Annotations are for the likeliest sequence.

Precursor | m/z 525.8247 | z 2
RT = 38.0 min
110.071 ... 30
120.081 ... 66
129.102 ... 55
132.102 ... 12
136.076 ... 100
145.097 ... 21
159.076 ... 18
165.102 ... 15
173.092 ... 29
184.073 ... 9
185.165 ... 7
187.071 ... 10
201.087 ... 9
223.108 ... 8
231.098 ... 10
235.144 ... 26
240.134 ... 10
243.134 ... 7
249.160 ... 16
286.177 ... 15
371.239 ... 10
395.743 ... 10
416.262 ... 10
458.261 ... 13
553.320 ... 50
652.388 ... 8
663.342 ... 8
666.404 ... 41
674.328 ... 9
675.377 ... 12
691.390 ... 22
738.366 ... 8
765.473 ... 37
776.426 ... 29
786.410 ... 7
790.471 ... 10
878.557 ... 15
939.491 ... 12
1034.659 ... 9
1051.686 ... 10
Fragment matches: y1 (132.102) | y3 (416.262) | y4 (553.320) | y5 (666.404) | y6 (765.473) | y7 (878.557) | b2 (173.092) | b3 (286.177) | a2 (145.097) | imm H (110.071)
Leading candidate: TALVIHQRI - 99%
PTMs: none
Theoretical neutral mass: 1049.6346 Da
Explained intensity: 32%
Backbone bonds with an ion: 6 of 8
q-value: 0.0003
Organism: Homo sapiens
Neutral mass: 1049.635 Da

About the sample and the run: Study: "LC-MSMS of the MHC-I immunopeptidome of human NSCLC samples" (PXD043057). Organism(s): Homo sapiens. Sample conditions: material: lung tumor tissue; clinical group: non-small cell lung carcinoma; extract: MHC class I immunoprecipitation (W6/32), eluted peptides. These are peptides measured without any protease digest. Mass spectrometer: orbitrap.